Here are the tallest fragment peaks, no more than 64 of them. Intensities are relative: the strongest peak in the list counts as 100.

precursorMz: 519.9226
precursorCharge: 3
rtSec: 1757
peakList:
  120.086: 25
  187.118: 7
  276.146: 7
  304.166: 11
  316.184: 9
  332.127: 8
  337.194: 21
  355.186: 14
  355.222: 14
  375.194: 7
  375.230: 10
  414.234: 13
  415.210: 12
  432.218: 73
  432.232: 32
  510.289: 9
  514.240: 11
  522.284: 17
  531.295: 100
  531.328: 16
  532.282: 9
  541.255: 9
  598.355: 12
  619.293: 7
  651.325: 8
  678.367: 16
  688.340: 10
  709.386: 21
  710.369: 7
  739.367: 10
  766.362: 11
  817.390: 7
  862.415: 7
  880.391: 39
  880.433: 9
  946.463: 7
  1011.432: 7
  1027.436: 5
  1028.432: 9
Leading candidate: M[Oxidation]KVFEDNFVQER
Conf.: 0.90
Modifications: oxidation on M1
Molecular formula: C68H104N18O22S
Calculated monoisotopic mass: 1556.7293 Da
Intensity explained: 52%
Bond coverage: 8 of 11
Annotation: b2 at 276.146; y2 at 304.166; y3-NH3 at 415.210; y3 at 432.218; b8^2 at 514.240; b4 at 522.284; y4 at 531.295; b10-NH3^2 at 619.293; b5 at 651.325; y5 at 678.367; b6 at 766.362; b7-H2O at 862.415; b7 at 880.391; b8 at 1027.436

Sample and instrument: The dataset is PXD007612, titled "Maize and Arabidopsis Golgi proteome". Species listed for the study: Arabidopsis thaliana and Zea mays. The protease here was trypsin. The peptides were measured on TripleTOF 5600.